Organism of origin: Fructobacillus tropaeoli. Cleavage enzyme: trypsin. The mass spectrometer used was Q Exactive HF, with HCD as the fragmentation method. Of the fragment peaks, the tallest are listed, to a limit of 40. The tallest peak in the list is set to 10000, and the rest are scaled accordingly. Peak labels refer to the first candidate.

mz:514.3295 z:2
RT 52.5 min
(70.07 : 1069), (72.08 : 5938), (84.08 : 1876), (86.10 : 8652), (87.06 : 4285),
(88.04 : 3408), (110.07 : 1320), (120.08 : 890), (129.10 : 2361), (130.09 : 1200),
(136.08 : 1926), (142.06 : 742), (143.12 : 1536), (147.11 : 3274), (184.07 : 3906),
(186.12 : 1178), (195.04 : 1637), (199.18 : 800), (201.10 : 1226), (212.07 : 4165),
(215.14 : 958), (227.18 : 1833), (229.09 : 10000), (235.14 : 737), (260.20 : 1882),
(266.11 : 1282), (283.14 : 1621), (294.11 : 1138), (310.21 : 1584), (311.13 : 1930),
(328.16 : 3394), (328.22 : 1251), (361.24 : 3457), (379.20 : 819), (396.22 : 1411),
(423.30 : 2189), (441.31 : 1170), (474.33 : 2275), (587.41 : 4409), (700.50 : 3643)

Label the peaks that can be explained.
147.11 y1 +K; 260.20 y2 +I; 361.24 y3 +T; 474.33 y4 +L; 587.41 y5 +L; 700.50 y6 +I; 229.09 b2 +NN; 328.16 b3 +V; 129.10 y1-18; 130.09 y1-17; 212.07 b2-17; 311.13 b3-17; 87.06 a1; 201.10 a2; 199.18 IL-28 internal; 215.14 LT internal; 227.18 IL internal; 310.21 LLT-18 internal; 328.22 LLT internal; 441.31 ILLT internal; 72.08 Imm-V; 84.08 Imm-K-17; 86.10 Imm-L/I

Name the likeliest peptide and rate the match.
NNVILLTIK
Estimated probability: 0.99
Could also be: none close

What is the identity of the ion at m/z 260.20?
mz=260.20; ion=y2; description=the last 2 residues (IK), charge 1+

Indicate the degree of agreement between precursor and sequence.
m/z (calc) = 514.3291; error = +0.7 ppm.